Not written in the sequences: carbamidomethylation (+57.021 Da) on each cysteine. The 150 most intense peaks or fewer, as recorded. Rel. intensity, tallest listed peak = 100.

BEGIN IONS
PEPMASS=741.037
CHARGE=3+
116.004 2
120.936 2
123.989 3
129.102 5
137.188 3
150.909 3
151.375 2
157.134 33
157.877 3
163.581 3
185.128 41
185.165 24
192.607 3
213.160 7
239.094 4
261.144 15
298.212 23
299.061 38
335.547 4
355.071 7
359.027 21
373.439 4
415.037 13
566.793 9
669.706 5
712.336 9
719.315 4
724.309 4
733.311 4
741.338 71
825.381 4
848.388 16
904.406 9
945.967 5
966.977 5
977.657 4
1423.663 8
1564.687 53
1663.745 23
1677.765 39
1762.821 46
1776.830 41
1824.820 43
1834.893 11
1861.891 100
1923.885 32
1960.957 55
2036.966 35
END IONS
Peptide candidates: {"AILVESGQPVEFDEPLVVIE + a calcium ion in place of two protons (+37.947 Da) (site open)": "doubtful, 30%"}
Ion assignments: a2 = 157.134; b2 = 185.128; internal LV-CO = 185.165; internal LV = 213.160; y2 = 261.144; b3 = 298.212; y15-H2O = 1677.765; b16 = 1762.821; y16 = 1824.820; b17 = 1861.891; y17 = 1923.885; b18 = 1960.957; y18 = 2036.966

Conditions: The peptides come from proteins digested with trypsin. MS/MS acquired on Orbitrap Fusion Lumos. Fragment peaks have been charge-reduced to 1+ wherever their charge could be determined.